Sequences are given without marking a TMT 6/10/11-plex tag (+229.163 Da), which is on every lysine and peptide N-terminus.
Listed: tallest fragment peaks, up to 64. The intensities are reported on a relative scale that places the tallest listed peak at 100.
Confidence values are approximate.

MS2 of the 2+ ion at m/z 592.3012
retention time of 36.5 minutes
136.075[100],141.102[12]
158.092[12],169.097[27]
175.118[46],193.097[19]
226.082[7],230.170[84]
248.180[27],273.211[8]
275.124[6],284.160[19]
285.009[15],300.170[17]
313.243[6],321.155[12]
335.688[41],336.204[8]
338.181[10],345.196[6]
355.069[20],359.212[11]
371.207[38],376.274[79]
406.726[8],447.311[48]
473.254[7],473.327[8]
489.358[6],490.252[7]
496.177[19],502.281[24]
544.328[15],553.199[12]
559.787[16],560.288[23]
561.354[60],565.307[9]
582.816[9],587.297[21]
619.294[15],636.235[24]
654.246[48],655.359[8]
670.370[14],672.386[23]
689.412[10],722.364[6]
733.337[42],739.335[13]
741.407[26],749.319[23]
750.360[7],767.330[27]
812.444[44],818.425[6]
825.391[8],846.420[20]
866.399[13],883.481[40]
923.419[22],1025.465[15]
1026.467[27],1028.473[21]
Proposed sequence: EMENIYR, probability 0.99
Mods: only the fixed ones
Molecular formula: C48[13C]4H83N12[15N]O16S
Calculated mass: 1182.5906 Da
Precursor error: -2.3 ppm
Share of listed intensity explained: 27%
Cleavages seen: 6 of 6
Protein: Intermembrane lipid transfer protein Vps13D (Vps13D, Q9VU08)
Organism: Drosophila melanogaster
Precursor neutral mass: 1182.588 Da
Order not shown by the fragments: none
Assigned peaks: 175.118 is y1 | 338.181 is y2 | 565.307 is y4 | 825.391 is y6 | 359.212 is b1 | 490.252 is b2 | 619.294 is b3 | 733.337 is b4 | 846.420 is b5 | 158.092 is y1-NH3 | 321.155 is y2-NH3 | 818.425 is a5 | 136.075 is imm(Y) | 230.170 is cleaved tag

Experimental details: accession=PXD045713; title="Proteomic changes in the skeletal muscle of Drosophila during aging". Source species: Drosophila melanogaster. Recorded for this sample: run type: fraction series; strain: w1118; material: thorax (skeletal muscle), male; mixed conditions: age 1 week and 8 weeks; fraction: 5. Proteolysis: trypsin. Fragment spectra were generated by HCD and measured on Orbitrap Fusion.